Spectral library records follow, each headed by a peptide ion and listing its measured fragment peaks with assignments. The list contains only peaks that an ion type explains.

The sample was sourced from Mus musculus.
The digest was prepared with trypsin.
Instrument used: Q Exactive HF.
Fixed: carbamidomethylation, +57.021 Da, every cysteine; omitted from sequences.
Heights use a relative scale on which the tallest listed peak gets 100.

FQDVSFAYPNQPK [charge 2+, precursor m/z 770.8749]
101.071; 5 "imm(Q)"
120.081; 100 "imm(F)"
129.102; 17 "y1-H2O"
136.075; 13 "imm(Y)"
207.113; 3 "internal-SF-CO"
212.103; 15 "internal-PN"
216.098; 4 "internal-QD-CO"
235.108; 4 "internal-SF"
244.093; 21 "internal-QD"
244.165; 12 "y2"
259.108; 11 "b2-NH3"
276.135; 26 "b2"
306.145; 4 "internal-SFA"
354.215; 5 "y3-H2O"
355.196; 5 "y3-NH3"
374.139; 9 "b3-NH3"
391.162; 35 "b3"
566.289; 6 "y5-NH3"
583.318; 57 "y5"
729.356; 3 "y6-NH3"
746.378; 4 "y6"
817.411; 4 "y7"
1051.511; 6 "y9"
Posterior probability: 0.99